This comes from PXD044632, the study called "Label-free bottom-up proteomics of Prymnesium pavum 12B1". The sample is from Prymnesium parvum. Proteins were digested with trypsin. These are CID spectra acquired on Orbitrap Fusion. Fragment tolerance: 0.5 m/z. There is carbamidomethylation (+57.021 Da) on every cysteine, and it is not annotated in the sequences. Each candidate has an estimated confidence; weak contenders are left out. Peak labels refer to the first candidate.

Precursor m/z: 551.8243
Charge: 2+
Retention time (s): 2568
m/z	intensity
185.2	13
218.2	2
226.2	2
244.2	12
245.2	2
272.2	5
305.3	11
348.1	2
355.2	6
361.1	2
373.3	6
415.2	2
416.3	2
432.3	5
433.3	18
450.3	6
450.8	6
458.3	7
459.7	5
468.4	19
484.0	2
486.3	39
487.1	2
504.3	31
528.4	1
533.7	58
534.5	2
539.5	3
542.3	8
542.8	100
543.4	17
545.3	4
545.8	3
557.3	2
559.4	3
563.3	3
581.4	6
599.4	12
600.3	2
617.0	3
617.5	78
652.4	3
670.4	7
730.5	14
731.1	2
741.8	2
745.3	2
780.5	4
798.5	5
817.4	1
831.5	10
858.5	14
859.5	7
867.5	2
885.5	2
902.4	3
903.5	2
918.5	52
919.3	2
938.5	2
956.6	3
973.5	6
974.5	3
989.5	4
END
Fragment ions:
| m/z | ion |
|---|---|
| 185.2 | b2 |
| 218.2 | y2 |
| 244.2 | a3 |
| 272.2 | b3 |
| 305.3 | y3 |
| 355.2 | b4-18 |
| 373.3 | b4 |
| 433.3 | y4 |
| 458.3 | a5 |
| 468.4 | b5-18 |
| 486.3 | b5 |
| 504.3 | y5 |
| 542.8 | prec-18^2 |
| 581.4 | b6-18 |
| 599.4 | b6 |
| 617.5 | y6 |
| 652.4 | b7-18 |
| 670.4 | b7 |
| 730.5 | y7 |
| 780.5 | b8-18 |
| 798.5 | b8 |
| 831.5 | y8 |
| 867.5 | b9-18 |
| 885.5 | b9 |
| 918.5 | y9 |
| 919.3 | y9 M+1 |
| 938.5 | b10-18 |
| 956.6 | b10 |
| 989.5 | y10 |
Candidate: IASTIIAQSAK, firm, 99%
Theoretical neutral mass: 1101.6394 Da; Precursor mass error: -4.8 ppm; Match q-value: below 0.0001; Protein: Acetyl-CoA carboxylase (AB1Y20_000719, A0AB34K683); Position in protein: 146-156; Species: Prymnesium parvum; Order taken from the database: none